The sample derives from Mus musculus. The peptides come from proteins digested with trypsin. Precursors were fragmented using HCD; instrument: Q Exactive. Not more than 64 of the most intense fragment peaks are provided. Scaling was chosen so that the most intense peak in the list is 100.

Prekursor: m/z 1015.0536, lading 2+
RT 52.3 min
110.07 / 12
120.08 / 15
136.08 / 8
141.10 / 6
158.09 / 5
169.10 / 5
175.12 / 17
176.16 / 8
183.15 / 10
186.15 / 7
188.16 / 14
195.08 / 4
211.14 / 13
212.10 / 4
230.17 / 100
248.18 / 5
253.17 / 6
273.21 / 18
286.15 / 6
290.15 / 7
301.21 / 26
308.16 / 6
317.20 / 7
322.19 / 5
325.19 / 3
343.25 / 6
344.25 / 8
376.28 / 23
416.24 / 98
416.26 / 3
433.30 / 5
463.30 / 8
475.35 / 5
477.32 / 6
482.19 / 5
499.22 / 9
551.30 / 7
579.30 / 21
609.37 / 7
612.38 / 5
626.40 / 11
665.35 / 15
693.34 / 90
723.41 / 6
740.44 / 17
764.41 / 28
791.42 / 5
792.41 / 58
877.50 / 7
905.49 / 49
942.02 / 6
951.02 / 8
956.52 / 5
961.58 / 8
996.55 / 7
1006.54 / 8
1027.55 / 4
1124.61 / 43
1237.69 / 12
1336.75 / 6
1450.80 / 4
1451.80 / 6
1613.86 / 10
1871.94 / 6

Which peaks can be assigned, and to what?
cleaved tag 230.17; b2 416.24; b4 693.34; b5 792.41; b6 905.49; y10 1124.61; a5 764.41; b1 301.21; b3 579.30; a1 273.21; y6 740.44; a4 665.35; int. LP 211.14; y11 1237.69; y5 626.40; int. LP-CO 183.15; int. PASEN 499.22; parent-NH3 2+ 1006.54; imm Y 136.08; a3 551.30; y5-NH3 609.37; a6 877.50; y12 1336.75; y2-NH3 286.15; y6-NH3 723.41; int. PA-CO 141.10; y13 13C 1451.80; b15 2+ 942.02; int. PA 169.10; y8 956.52; y13 1450.80; int. NP 212.10; y9 1027.55; y3 416.26; int. NPL 325.19

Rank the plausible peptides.
1. [+229.1629]-ADYNVLPASENPLLRQ [0.99]

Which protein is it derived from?
Nebulin (Neb, A0A571BF58), residues 354 to 369 (other genes whose proteins hold it: 1).

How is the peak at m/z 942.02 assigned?
The m/z 942.02 peak is b15 2+, meaning the first 15 residues (ADYNVLPASENPLLR), charge 2+.

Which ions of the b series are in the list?
b1, b2, b3, b4, b5, b6 and b15.

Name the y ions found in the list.
y3, y5, y6, y8, y9, y10, y11, y12 and y13.